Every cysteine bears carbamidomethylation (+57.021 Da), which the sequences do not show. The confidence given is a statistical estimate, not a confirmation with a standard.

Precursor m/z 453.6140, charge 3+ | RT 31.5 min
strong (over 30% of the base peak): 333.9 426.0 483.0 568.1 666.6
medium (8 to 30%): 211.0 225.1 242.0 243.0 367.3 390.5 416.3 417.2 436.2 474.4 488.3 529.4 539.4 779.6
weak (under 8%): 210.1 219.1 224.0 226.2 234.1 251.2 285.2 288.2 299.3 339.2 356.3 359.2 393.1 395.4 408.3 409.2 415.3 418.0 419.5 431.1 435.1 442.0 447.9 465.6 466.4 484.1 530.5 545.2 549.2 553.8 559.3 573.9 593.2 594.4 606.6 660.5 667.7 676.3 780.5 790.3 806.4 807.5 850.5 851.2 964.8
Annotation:
- 225.1: b2
- 288.2: y2
- 333.9: y5²⁺
- 367.3: a4
- 390.5: y6²⁺
- 416.3: y3
- 426.0: y7²⁺
- 483.0: y8²⁺
- 529.4: y4
- 530.5: y4 iso1
- 539.4: y9²⁺
- 568.1: y10²⁺
- 666.6: y5
- 667.7: y5 iso1
- 779.6: y6
- 780.5: y6 iso1
- 850.5: y7
Match: [-17.0265]-QLGINALHIKLR
Estimated probability: 99%
Modified residues: cyclisation to pyroglutamate on the N-terminus
Formula: C62H107N19O15
Intensity explained: 58%
Bond coverage: 9 of 11
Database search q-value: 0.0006
Taxon: Caenorhabditis elegans
Neutral mass: 1357.820 Da
Order not fixed by the main ion series: Q1-L2, L11-R12

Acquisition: The material is from Caenorhabditis elegans. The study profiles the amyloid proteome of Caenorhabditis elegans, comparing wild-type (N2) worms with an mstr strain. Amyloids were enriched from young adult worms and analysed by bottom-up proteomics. Recorded for this sample: strain: N2; genotype: wild type; material: whole worms; time: young adult; extract: amyloid enrichment (water-recovered, NaCl-precipitated insoluble fraction). Proteolysis: trypsin. Instrument and fragmentation method: Orbitrap Fusion Lumos, HCD. Fragments were measured at unit resolution, so match them within 0.5 m/z.